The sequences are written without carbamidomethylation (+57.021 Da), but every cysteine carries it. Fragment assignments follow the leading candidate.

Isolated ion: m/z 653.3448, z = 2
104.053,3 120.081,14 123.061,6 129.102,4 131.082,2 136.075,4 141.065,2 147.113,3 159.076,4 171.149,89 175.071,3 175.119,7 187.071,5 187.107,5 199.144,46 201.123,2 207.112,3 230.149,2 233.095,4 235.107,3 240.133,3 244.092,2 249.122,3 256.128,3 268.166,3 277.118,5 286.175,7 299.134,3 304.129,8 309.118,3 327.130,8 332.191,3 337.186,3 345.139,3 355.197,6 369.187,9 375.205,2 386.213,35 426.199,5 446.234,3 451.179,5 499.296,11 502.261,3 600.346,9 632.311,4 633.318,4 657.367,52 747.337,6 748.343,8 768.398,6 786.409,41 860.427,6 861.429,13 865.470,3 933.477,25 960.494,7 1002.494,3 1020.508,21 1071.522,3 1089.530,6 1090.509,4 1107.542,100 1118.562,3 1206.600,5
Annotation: 1107.542: y(10) | 171.149: a(2) | 657.367: y(6) | 199.144: b(2) | 786.409: y(7) | 386.213: y(3) | 933.477: y(8) | 1020.508: y(9) | 120.081: immonium F | 499.296: y(4) | 369.187: y(3)-NH3 | 600.346: y(5) | 175.119: y(1) | 286.175: b(3) | 768.398: y(7)-H2O | 1089.530: y(10)-H2O | 355.197: b(4)-H2O | 277.118: int FE | 451.179: int SSFE | 187.107: int VS | 1206.600: y(11) | 159.076: int GT | 1090.509: y(10)-NH3 | 175.071: int SS | 207.112: int SF-CO | 268.166: b(3)-H2O | 502.261: b(5)-H2O | 235.107: int SF | 1002.494: y(9)-H2O | 249.122: int FE-CO | 141.065: int GT-H2O | 131.082: int GT-CO
Leading candidate: VVSSFEGTLPNR (prob. 99%)
Precursor error: +2.0 ppm; Share of listed intensity explained: 79%; Observed mass: 1304.675 Da; Order taken from the database: P10-N11
Another precursor seems to contribute: ADGTVIDWNQGK (2+), giving 147.113: y(1) | 187.071: b(2) | 244.092: b(3) | 332.191: y(3) | 345.139: b(4) | 446.234: y(4) | 632.311: y(5) | 747.337: y(6) | 860.427: y(7)

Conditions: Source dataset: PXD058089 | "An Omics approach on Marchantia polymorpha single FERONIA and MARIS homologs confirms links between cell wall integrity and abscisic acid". Derived from Marchantia polymorpha. Sample details: run type: fraction series; material: thallus with rhizoids; pooled conditions: Tak-1, Tak-2, Mpfer-1, Mpmri-1; extract: strong cation exchange fractionation; fraction: SCX fraction 5. Digested with trypsin. Mass spectrometer Q Exactive Plus, fragmentation HCD.